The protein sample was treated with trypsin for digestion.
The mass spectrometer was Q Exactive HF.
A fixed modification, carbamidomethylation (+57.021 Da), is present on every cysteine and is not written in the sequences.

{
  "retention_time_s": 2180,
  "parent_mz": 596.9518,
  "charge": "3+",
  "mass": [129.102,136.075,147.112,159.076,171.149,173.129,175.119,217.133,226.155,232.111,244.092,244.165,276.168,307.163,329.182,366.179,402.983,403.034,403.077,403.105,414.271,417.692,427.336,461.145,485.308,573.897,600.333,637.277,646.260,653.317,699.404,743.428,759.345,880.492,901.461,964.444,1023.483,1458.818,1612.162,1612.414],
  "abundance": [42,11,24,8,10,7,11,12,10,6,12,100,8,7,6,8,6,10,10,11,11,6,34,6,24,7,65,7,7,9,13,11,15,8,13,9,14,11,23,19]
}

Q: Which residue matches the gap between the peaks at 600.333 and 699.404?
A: Gap of 99.071 observed, consistent with residue mass 99.068 for valine (V).

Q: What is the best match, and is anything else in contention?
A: GKNECGIESDVN[Deamidated]AGIPK
Match probability: 99%

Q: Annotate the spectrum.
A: 244.17 y2; 600.33 y6; 129.10 y1-H2O; 147.11 y1; 485.31 y5; 759.35 b7; 901.46 y9; 699.40 y7; 244.09 internal-NE; 414.27 y4; 226.16 y2-H2O; 646.26 b6; 461.15 internal-NECG

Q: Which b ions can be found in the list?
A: b6 and b7.

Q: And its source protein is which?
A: Cathepsin B-like cysteine proteinase (cb2, Q95PM1), residues 328 to 344.